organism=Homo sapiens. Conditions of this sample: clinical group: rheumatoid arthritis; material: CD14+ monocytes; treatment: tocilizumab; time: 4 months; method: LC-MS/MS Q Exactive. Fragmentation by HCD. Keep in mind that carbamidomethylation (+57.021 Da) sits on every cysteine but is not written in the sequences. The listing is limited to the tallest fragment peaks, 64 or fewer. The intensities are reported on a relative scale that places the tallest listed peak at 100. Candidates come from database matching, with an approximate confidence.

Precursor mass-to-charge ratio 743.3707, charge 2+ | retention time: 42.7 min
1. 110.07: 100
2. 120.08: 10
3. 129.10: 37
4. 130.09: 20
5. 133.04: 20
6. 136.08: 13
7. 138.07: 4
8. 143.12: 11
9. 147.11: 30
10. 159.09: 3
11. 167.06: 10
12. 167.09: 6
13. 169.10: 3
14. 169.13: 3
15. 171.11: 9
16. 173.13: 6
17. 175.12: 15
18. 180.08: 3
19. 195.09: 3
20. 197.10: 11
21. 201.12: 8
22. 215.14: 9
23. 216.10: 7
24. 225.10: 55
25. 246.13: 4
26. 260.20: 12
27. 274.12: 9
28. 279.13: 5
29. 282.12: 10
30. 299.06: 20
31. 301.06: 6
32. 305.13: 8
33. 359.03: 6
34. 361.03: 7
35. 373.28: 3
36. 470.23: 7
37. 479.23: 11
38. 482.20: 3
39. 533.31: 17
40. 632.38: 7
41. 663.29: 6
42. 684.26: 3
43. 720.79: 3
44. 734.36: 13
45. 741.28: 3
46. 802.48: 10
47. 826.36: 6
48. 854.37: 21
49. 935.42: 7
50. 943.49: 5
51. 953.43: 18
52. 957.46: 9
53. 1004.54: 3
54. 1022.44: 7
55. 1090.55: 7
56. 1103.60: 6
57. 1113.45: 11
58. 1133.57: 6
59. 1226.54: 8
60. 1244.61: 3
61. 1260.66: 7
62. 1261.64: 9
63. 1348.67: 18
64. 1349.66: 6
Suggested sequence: HSQESDGLVCLLK (confidence 99%)
Formula: C62H104N18O22S; Precursor error: -1.7 ppm; Protein match: Tyrosine-protein kinase SYK (SYK, P43405); Species: Homo sapiens; Order not shown by the fragments: Q3-E4, S5-D6
Fragment matches: immonium H at 110.07, y1-H2O at 129.10, y1-NH3 at 130.09, immonium C(cam) at 133.04, internal-GL-CO at 143.12, y1 at 147.11, internal-GL at 171.11, a2 at 197.10, internal-SQ at 216.10, b2 at 225.10, internal-CL-CO at 246.13, y2 at 260.20, internal-CL at 274.12, y3 at 373.28, b4 at 482.20, y4 at 533.31, y5 at 632.38, b6 at 684.26, parent-H2O++ at 734.36, b7 at 741.28, y7 at 802.48, a8 at 826.36, b8 at 854.37, b9-H2O at 935.42, b9 at 953.43, y9 at 1004.54, b10 at 1113.45, b11 at 1226.54, y11-NH3 at 1244.61, y11 at 1261.64, y12 at 1348.67